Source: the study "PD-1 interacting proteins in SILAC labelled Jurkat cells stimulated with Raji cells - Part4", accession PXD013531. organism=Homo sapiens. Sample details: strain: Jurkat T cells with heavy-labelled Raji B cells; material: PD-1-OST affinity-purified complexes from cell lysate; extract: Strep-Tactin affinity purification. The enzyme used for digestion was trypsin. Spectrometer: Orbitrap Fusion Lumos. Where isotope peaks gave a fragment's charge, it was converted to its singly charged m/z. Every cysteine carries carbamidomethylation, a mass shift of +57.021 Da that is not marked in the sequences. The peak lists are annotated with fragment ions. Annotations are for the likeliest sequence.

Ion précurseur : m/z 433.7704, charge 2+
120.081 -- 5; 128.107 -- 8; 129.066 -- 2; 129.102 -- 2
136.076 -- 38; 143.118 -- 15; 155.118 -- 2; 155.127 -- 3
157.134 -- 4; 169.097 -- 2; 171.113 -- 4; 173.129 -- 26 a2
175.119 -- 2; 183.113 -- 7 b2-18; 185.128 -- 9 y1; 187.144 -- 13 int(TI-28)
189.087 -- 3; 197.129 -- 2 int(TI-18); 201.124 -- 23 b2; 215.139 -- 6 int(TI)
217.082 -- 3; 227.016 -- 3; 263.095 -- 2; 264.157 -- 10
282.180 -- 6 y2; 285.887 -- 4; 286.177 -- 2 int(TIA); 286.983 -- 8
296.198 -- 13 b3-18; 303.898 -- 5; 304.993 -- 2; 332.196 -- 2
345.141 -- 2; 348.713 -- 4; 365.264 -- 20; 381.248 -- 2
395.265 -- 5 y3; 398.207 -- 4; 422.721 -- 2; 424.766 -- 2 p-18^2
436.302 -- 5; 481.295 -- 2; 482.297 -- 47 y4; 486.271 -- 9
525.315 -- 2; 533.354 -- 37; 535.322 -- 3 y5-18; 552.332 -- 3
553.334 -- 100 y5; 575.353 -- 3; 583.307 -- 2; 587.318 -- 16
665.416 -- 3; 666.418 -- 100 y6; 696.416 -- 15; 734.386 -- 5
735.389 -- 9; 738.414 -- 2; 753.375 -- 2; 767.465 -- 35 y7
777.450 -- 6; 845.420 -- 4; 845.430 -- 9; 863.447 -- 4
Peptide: VTIASLPR(+10.01)
Estimated probability: 0.99
Competing matches: -
PTMs: a heavy SILAC label on R8
Elemental formula: C32[13C]6H69N7[15N]4O11
Monoisotopic mass: 865.5261 Da
Mass error: +0.2 ppm
Protein match: Inositol 1,4,5-triphosphate receptor associated 2 (IRAG2, Q12912)
Position in protein: 374-381
Organism: Homo sapiens